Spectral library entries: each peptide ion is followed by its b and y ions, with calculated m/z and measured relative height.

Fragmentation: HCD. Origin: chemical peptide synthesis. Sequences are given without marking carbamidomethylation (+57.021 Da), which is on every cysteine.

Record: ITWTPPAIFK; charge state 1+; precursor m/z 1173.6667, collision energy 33
215.139 26 b(2)
294.181 25 y(2)
407.265 16 y(3)
478.302 8 y(4)
502.266 29 b(4)
575.355 88 y(5)
599.319 12 b(5)
672.408 999 y(6)
767.409 30 b(7)
773.456 100 y(7)
880.493 39 b(8)
959.535 23 y(8)
1060.583 14 y(9)

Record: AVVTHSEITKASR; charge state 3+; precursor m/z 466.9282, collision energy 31
171.113 375 b(2)
175.119 71 y(1)
231.145 22 y(4)²⁺
262.151 32 y(2)
270.181 39 b(3)
281.669 41 y(5)²⁺
333.188 148 y(3)
338.211 36 y(6)²⁺
402.732 9 y(7)²⁺
446.248 134 y(8)²⁺
461.283 130 y(4)
508.288 12 b(5)
514.778 760 y(9)²⁺
562.331 190 y(5)
565.302 817 y(10)²⁺
595.320 8 b(6)
614.836 999 y(11)²⁺
664.370 68 y(12)²⁺
675.415 93 y(6)
724.362 60 b(7)
804.457 114 y(7)
837.446 25 b(8)
891.489 397 y(8)
938.494 8 b(9)
1028.548 42 y(9)
1129.596 9 y(10)

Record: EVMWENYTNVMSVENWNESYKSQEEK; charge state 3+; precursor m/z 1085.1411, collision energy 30
147.113 60 y(1)
229.118 999 b(2)
276.155 146 y(2)
360.159 384 b(3)
405.198 96 y(3)
499.743 24 y(8)²⁺
533.257 116 y(4)
546.238 140 b(4)
564.264 58 y(9)²⁺
620.289 482 y(5)
621.286 183 y(10)²⁺
675.281 151 b(5)
714.326 19 y(11)²⁺
748.384 219 y(6)
771.347 103 y(12)²⁺
789.324 23 b(6)
835.868 74 y(13)²⁺
885.402 31 y(14)²⁺
911.447 131 y(7)
928.919 147 y(15)²⁺
952.387 59 b(7)
994.439 256 y(16)²⁺
998.479 278 y(8)
1043.973 102 y(17)²⁺
1100.994 93 y(18)²⁺
1127.521 145 y(9)
1151.518 233 y(19)²⁺
1233.050 105 y(20)²⁺
1241.564 205 y(10)
1290.071 181 y(21)²⁺
1354.593 162 y(22)²⁺
1427.644 108 y(11)
1447.632 66 y(23)²⁺
1541.687 114 y(12)
1670.729 89 y(13)
1769.798 32 y(14)
1987.870 26 y(16)

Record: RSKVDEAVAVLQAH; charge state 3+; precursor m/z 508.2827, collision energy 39
156.077 999 y(1)
227.114 627 y(2)
234.632 10 y(4)²⁺
236.156 18 b(4)²⁺
244.140 68 b(2)
284.166 5 y(5)²⁺
293.669 214 b(5)²⁺
355.172 167 y(3)
358.190 60 b(6)²⁺
369.219 13 y(7)²⁺
372.235 100 b(3)
393.709 193 b(7)²⁺
443.243 59 b(8)²⁺
468.257 335 y(4)
469.259 78 y(9)²⁺
471.304 144 b(4)
478.762 57 b(9)²⁺
528.296 7 b(10)²⁺
567.325 131 y(5)
586.331 312 b(5)
638.362 214 y(6)
640.354 23 y(12)²⁺
715.373 154 b(6)
737.430 42 y(7)
786.410 246 b(7)
808.468 10 y(8)
885.479 44 b(8)
956.516 62 b(9)
1055.584 24 b(10)
1168.668 8 b(11)

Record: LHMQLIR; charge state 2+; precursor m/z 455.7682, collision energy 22
175.119 55 y(1)
251.150 606 b(2)
288.203 18 y(2)
382.191 104 b(3)
399.226 999 y(6)²⁺
401.287 18 y(3)
510.249 20 b(4)
529.346 160 y(4)
623.333 23 b(5)
660.386 995 y(5)
736.417 36 b(6)